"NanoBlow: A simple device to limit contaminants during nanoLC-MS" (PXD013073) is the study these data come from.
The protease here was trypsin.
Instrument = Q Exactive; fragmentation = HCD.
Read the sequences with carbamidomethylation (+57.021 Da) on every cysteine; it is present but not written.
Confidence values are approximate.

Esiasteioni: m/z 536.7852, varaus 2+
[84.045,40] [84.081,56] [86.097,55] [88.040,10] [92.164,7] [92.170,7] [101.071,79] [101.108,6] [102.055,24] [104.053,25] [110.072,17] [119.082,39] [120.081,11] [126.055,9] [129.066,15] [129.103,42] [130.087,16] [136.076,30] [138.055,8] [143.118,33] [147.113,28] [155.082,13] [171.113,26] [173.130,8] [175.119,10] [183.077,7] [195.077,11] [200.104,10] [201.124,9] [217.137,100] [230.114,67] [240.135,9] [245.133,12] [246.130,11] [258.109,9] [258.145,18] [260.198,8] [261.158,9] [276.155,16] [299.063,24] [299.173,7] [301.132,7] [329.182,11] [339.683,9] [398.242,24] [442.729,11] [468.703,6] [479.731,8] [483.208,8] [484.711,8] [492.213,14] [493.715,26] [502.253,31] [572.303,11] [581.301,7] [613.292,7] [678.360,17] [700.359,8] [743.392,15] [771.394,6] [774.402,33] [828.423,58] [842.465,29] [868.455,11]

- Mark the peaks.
  147.113 (y1 +K), 398.242 (y4 +PGP), 572.303 (y6 +SS), 700.359 (y7 +Q), 771.394 (y8 +A), 828.423 (y9 +G), 245.133 (b2 +MI), 129.103 (y1-H2O), 130.087 (y1-NH3), 217.137 (a2), 84.045 (immonium Q-NH3), 84.081 (immonium K-NH3), 86.097 (immonium L/I), 101.071 (immonium Q), 101.108 (immonium K), 104.053 (immonium M)

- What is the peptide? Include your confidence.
  MIGAQSSPGPK
How sure: fairly confident, 90%

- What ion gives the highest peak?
  Assignment for m/z 217.137: a2, i.e. the first 2 residues (MI), charge 1+, minus CO.